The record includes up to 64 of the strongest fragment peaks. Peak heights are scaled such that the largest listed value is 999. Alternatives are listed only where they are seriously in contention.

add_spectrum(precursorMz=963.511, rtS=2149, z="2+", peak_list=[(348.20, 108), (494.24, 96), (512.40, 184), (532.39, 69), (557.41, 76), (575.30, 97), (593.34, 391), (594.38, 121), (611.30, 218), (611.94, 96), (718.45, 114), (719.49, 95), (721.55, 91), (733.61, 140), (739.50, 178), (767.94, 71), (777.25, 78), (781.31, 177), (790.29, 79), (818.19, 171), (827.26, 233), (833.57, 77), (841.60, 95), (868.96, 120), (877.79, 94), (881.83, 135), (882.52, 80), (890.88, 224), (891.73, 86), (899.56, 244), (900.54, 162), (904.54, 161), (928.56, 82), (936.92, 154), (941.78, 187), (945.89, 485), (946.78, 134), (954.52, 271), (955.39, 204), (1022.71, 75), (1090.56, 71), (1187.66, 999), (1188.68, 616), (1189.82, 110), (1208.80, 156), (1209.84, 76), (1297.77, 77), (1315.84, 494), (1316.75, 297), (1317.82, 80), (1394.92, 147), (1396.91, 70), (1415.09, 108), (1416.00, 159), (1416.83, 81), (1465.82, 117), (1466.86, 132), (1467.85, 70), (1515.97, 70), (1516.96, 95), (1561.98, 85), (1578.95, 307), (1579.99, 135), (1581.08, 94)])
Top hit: ATTHTVKPGESVWAISNK
Confidence: 99%
Could also be: none
Mods: none | Formula: C85H136N24O27 | Explained intensity: 63% | Bond coverage: 13 of 17 | Neutral mass: 1925.007 Da
Peak assignments:
m/z 348.20: y3
m/z 494.24: b5-H2O
m/z 512.40: b5
m/z 532.39: y5
m/z 593.34: b6-H2O
m/z 594.38: b6-H2O 13C
m/z 611.30: b6
m/z 718.45: y6
m/z 721.55: b7-H2O
m/z 733.61: b14^2
m/z 739.50: b7
m/z 790.29: b15^2
m/z 827.26: y15^2
m/z 833.57: b16^2
m/z 877.79: y16^2
m/z 904.54: y8
m/z 954.52: prec-H2O^2
m/z 1022.71: b10
m/z 1090.56: y10
m/z 1187.66: y11
m/z 1188.68: y11 13C
m/z 1208.80: b12
m/z 1209.84: b12 13C
m/z 1297.77: y12-H2O
m/z 1315.84: y12
m/z 1316.75: y12 13C
m/z 1394.92: b13
m/z 1396.91: y13-H2O
m/z 1415.09: y13
m/z 1465.82: b14
m/z 1466.86: b14 13C
m/z 1515.97: y14
m/z 1561.98: b15-NH3
m/z 1578.95: b15
m/z 1579.99: b15 13C

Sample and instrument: Sample from Staphylococcus aureus subsp. aureus str. Newman. Conditions of this sample: strain: Newman; material: cells; medium: chemically defined medium without methionine; treatment: methionine addition after methionine deprivation; dose: 10 mM methionine; time: 60 min after methionine addition; method: Orbitrap Elite, label-free. The digest was prepared with trypsin. Fragmentation | CID. Fragments were measured at unit resolution, so match them within 0.5 m/z.